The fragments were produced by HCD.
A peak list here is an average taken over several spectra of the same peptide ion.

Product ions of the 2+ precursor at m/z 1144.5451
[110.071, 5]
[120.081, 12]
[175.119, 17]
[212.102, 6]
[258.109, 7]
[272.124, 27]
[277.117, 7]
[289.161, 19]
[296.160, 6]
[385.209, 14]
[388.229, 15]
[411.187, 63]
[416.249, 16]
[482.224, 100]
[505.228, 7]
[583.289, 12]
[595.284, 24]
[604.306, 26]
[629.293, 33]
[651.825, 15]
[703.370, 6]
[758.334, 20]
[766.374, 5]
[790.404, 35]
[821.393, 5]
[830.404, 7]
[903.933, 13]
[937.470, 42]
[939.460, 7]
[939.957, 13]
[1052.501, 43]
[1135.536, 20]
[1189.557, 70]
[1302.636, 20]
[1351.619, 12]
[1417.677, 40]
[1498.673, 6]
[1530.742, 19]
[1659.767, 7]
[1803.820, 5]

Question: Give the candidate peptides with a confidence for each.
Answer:
1. E[Glu->pyro-Glu]LADAFELDIHDFSVSEVNR	0.99

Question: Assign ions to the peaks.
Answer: 175.119 [y_1] | 289.161 [y_2] | 388.229 [y_3] | 604.306 [y_5] | 703.370 [y_6] | 790.404 [y_7] | 937.470 [y_8] | 1052.501 [y_9] | 1189.557 [y_10] | 595.284 [y_10^2] | 1302.636 [y_11] | 651.825 [y_11^2] | 1417.677 [y_12] | 1530.742 [y_13] | 830.404 [y_14^2] | 903.933 [y_15^2] | 939.460 [y_16^2] | 296.160 [b_3] | 411.187 [b_4] | 482.224 [b_5] | 629.293 [b_6] | 758.334 [b_7] | 1351.619 [b_12] | 1498.673 [b_13] | 821.393 [y_14-H2O^2] | 1135.536 [prec-H2O^2] | 258.109 [internal ADA] | 277.117 [internal FE] | 505.228 [internal FELD] | 110.071 [imm. H] | 120.081 [imm. F] | 939.957 [y_16^2 13C]

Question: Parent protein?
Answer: Uncharacterized protein YodD (yodD, P64519), residues 56 to 75.